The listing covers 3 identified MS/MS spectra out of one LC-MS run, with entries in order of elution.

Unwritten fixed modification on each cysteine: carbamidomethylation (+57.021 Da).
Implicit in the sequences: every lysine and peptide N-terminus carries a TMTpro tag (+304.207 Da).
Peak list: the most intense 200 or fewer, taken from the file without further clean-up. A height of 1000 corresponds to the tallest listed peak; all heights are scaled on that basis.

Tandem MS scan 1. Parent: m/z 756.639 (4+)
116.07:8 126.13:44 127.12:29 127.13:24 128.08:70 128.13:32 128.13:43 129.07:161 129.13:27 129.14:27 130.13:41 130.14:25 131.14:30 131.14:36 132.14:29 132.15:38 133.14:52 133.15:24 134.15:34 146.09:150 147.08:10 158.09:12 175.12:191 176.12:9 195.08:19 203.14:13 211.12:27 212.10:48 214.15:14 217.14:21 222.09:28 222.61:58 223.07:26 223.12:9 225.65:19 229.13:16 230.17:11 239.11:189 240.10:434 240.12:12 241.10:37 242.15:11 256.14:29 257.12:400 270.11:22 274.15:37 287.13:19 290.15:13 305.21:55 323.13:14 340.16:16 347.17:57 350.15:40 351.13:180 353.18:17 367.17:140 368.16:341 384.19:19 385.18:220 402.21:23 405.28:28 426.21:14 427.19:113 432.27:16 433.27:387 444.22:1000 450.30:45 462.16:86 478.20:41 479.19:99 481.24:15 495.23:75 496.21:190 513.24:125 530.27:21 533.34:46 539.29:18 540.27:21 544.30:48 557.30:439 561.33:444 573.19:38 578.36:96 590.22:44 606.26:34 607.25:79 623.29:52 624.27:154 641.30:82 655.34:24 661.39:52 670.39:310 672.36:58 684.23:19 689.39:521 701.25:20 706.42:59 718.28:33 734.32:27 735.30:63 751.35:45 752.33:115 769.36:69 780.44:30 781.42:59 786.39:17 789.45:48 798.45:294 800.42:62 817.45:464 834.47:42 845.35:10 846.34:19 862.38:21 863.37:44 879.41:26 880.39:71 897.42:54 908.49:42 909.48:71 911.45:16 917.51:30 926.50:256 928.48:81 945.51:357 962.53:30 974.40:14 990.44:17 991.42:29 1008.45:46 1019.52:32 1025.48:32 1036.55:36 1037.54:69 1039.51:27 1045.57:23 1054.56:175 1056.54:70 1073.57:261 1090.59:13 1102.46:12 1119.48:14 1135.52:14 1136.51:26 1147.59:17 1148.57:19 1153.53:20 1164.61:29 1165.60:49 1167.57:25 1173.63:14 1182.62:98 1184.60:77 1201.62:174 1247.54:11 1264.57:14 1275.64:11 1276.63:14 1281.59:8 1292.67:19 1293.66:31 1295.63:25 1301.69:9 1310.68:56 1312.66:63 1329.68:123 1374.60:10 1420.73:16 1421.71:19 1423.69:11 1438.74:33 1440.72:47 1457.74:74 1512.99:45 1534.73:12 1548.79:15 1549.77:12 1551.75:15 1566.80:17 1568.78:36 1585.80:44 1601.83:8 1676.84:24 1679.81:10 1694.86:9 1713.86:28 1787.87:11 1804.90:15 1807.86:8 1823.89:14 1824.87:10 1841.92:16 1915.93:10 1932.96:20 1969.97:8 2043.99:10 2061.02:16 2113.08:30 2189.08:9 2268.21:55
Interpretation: QQQQQQQQQQQQQQQQILPGDR
Match probability: 99%
Chemical formula: C117[13C]7H204N42[15N]2O44 | Cleavages seen: 21 of 21 | Measured neutral mass: 3022.527 Da
Ion assignments: y4 = 444.22, b3 = 689.39, b4 = 817.45, b2 = 561.33, y5 = 557.30, int(QQ) = 257.12, b1 = 433.27, b5 = 945.51, y6 = 670.39, y7 = 798.45, b6 = 1073.57, y8 = 926.50, int(QQQ) = 385.18, y1 = 175.12, y9 = 1054.56, b7 = 1201.62, int(QQQQ) = 513.24, b8 = 1329.68, y4-NH3 = 427.19, y10 = 1182.62, b5-NH3 = 928.48, b7-NH3 = 1184.60, b9 = 1457.74, y8-NH3 = 909.48, b6-NH3 = 1056.54, y9-NH3 = 1037.54, b8-NH3 = 1312.66, b4-NH3 = 800.42, y7-NH3 = 781.42, b3-NH3 = 672.36, y4++ = 222.61, y3 = 347.17, y11 = 1310.68, whole tag = 305.21, reporter = 133.14, a3 = 661.39, y10-NH3 = 1165.60, a4 = 789.45, b2-NH3 = 544.30, b9-NH3 = 1440.72, a2 = 533.34, b10 = 1585.80, reporter = 126.13, reporter = 128.13, y8-H2O = 908.49, reporter = 130.13, reporter = 132.15, reporter = 131.14, b10-NH3 = 1568.78, y9-H2O = 1036.55, reporter = 134.15, y12 = 1438.74, reporter = 128.13, y11-NH3 = 1293.66, a5 = 917.51, reporter = 131.14, y7-H2O = 780.44, reporter = 132.14, reporter = 127.12, y10-H2O = 1164.61, a1 = 405.28, b11 = 1713.86, reporter = 129.13, reporter = 129.14, reporter = 130.14, reporter = 133.15, y14-H2O = 1676.84, reporter = 127.13, a6 = 1045.57, int(PGD) = 270.11, y5-NH3 = 540.27, y16-H2O = 1932.96, y12-NH3 = 1421.71, y11-H2O = 1292.67, y5-H2O = 539.29, y13 = 1566.80, int(QQ-CO) = 229.13, y17-H2O = 2061.02, b12 = 1841.92, y12-H2O = 1420.73, y15-H2O = 1804.90, y13-H2O = 1548.79, int(QI-CO) = 214.15, b12-H2O = 1823.89, y4-H2O = 426.21, a7 = 1173.63, y2 = 290.15, y1-NH3 = 158.09, int(QI) = 242.15, y1 isotope = 176.12, y14 = 1694.86, y4++ isotope = 223.12, y18-H2O = 2189.08, a8 = 1301.69, b13 = 1969.97

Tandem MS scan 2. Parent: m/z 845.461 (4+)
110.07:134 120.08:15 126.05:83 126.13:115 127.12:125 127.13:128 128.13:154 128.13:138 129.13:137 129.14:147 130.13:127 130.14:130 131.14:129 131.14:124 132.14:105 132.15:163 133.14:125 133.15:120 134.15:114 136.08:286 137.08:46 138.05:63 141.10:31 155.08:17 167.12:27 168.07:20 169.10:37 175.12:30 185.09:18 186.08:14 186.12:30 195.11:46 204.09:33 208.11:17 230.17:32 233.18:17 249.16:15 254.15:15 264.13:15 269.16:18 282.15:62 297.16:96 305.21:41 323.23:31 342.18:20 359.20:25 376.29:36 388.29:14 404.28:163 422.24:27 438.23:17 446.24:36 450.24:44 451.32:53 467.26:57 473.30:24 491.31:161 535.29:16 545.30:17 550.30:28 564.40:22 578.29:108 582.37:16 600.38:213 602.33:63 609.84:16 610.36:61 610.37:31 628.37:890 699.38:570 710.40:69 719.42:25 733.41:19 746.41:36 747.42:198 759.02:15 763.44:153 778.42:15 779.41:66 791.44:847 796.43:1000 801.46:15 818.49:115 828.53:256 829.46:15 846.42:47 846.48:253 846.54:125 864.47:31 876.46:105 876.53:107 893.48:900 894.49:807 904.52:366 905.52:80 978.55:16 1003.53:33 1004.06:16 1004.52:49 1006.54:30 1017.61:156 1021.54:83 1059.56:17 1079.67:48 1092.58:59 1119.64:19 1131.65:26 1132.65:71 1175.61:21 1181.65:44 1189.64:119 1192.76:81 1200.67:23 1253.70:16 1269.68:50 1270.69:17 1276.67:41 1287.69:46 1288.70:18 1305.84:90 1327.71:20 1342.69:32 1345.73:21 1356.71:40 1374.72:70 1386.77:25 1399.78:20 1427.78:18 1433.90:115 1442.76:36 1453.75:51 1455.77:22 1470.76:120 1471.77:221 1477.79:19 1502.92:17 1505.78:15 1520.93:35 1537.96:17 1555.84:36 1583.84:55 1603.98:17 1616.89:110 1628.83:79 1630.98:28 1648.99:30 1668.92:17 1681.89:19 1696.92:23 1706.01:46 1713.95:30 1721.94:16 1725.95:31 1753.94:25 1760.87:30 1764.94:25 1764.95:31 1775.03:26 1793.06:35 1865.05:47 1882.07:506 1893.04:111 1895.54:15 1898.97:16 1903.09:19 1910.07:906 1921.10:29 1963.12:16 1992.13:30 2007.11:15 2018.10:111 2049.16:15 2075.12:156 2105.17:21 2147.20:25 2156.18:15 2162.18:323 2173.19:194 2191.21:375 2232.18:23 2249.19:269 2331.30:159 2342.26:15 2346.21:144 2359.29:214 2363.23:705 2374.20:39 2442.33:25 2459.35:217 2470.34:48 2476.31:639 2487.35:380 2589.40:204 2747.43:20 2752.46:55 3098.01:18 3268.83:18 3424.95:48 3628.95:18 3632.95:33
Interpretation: VSHYIINSSGPRPPVPPSPAQPPPGVSPSR
Match probability: 99%
Chemical formula: C146[13C]7H241N41[15N]2O43 | Cleavages seen: 21 of 29 | Measured neutral mass: 3377.815 Da
Ion assignments: y8 = 796.43, y9 = 893.48, b3 = 628.37, b4 = 791.44, y9 isotope = 894.49, y7 = 699.38, b5 = 904.52, imm Y = 136.08, a3 = 600.38, b1 = 404.28, reporter = 132.15, b2 = 491.31, b6 = 1017.61, reporter = 128.13, a4 = 763.44, reporter = 129.14, reporter = 128.13, reporter = 129.13, imm H = 110.07, reporter = 130.14, reporter = 131.14, reporter = 127.13, reporter = 130.13, reporter = 127.12, reporter = 133.14, reporter = 131.14, y15 = 1470.76, reporter = 133.15, y12 = 1189.64, reporter = 126.13, reporter = 134.15, int(PPSPAQ) = 578.29, a5 = 876.53, y9-NH3 = 876.46, reporter = 132.14, int(PAQ) = 297.16, y10 = 1021.54, b5 isotope = 905.52, y8-NH3 = 779.41, y6 = 602.33, int(PPS) = 282.15, b3-H2O = 610.36, y11 = 1092.58, y15-NH3 = 1453.75, y10-NH3 = 1004.52, imm Y isotope = 137.08, b9-H2O = 1287.69, int(PP) = 195.11, int(PPSPA) = 450.24, whole tag = 305.21, y13 = 1276.67, int(PA) = 169.10, a1 = 376.29, y4 = 446.24, b11-NH3 = 1442.76, y10-H2O = 1003.53, int(PA-CO) = 141.10, y1 = 175.12, int(PP-CO) = 167.12, b7 = 1131.65, y3 = 359.20, b2-H2O = 473.30, b8-H2O = 1200.67, y3-NH3 = 342.18, int(PS) = 185.09, b9-H2O isotope = 1288.70, int(GP) = 155.08, int(PPGVS) = 438.23, y5 = 545.30, b8++ = 609.84, int(PPPGVS) = 535.29, y8-H2O = 778.42, int(PPS-H2O) = 264.13, b21+++ = 829.46, int(PGV) = 254.15

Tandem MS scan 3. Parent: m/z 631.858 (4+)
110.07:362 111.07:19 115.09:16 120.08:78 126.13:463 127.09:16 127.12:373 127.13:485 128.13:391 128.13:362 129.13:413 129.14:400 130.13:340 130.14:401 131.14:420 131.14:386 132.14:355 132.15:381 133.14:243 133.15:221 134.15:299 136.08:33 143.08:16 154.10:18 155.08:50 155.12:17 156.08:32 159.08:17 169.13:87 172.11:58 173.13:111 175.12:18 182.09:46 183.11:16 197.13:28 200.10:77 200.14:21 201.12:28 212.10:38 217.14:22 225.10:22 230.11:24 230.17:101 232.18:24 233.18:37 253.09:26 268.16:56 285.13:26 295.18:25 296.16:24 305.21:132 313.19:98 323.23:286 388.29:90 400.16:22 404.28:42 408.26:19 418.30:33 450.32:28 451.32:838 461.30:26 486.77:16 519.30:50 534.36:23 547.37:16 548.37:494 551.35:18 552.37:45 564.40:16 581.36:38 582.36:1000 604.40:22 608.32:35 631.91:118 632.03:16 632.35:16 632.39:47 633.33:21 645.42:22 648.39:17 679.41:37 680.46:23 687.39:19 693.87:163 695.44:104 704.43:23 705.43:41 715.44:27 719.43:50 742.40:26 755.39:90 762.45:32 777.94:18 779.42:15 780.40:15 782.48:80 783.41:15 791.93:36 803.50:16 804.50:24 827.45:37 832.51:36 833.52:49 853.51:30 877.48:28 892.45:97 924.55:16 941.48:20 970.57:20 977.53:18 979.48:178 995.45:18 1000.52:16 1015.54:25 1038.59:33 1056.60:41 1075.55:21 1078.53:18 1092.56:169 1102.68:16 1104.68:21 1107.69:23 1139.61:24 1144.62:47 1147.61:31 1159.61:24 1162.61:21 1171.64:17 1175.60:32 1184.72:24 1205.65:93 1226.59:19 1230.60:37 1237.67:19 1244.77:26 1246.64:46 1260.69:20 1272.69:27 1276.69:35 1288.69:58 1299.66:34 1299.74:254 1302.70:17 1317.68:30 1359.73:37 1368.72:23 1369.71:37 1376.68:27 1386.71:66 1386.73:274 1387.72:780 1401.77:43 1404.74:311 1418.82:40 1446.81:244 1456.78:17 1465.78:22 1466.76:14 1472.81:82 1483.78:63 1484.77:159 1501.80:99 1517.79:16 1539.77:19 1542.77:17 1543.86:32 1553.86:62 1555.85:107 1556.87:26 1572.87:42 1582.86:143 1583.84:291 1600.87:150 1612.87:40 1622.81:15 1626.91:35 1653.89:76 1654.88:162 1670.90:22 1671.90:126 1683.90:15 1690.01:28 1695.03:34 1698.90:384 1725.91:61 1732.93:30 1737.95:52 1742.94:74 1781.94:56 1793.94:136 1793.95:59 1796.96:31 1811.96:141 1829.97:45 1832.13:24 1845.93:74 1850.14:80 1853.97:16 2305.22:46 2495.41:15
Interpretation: QAILSHFSTDPVAASIMK
Match probability: 90%
Chemical formula: C101[13C]14H188N24[15N]4O32S | Cleavages seen: 8 of 17 | Measured neutral mass: 2523.403 Da
Ion assignments: y2 = 582.36, y1 = 451.32, b10-NH3 = 1387.72, reporter = 127.13, reporter = 126.13, reporter = 131.14, reporter = 129.13, reporter = 130.14, reporter = 129.14, reporter = 128.13, reporter = 131.14, reporter = 132.15, reporter = 127.12, reporter = 128.13, imm H = 110.07, reporter = 132.14, reporter = 130.13, b10 = 1404.74, reporter = 134.15, b12-NH3 = 1583.84, b10-H2O = 1386.73, reporter = 133.14, reporter = 133.15, b10-H2O++ = 693.87, b13-NH3 = 1654.88, b11-NH3 = 1484.77, b12 = 1600.87, b12-H2O = 1582.86, b15-H2O = 1811.96, whole tag = 305.21, b13 = 1671.90, int(LS-CO) = 173.13, y3 = 695.44, b11 = 1501.80, int(PV-CO) = 169.13, y4 = 782.48, imm F = 120.08, b13-H2O = 1653.89, b14 = 1742.94, b11-H2O = 1483.78, b14-NH3 = 1725.91, int(PVA) = 268.16, b15 = 1829.97, a12 = 1572.87, int(AAS-H2O) = 212.10, b13-H2O++ = 827.45, b12-H2O++ = 791.93, y5 = 853.51, int(PV) = 197.13, int(LS) = 201.12, b9-NH3 = 1272.69, int(HF) = 285.13, b11-H2O++ = 742.40, int(AAS) = 230.11, int(SH) = 225.10, imm H isotope = 111.07, int(AS) = 159.08, b8-NH3 = 1171.64, y6 = 924.55, int(AA) = 143.08, int(AA-CO) = 115.09, int(LS-H2O) = 183.11

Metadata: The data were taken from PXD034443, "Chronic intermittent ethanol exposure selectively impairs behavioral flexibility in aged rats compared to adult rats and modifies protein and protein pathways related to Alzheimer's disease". The origin of the sample is Rattus norvegicus. Sample conditions: material: hippocampus; time: young adult (8 weeks old at start); tmt mix: ethanol gavage and water gavage rats; fraction: 13. Digest: trypsin. Which instrument? Q Exactive HF.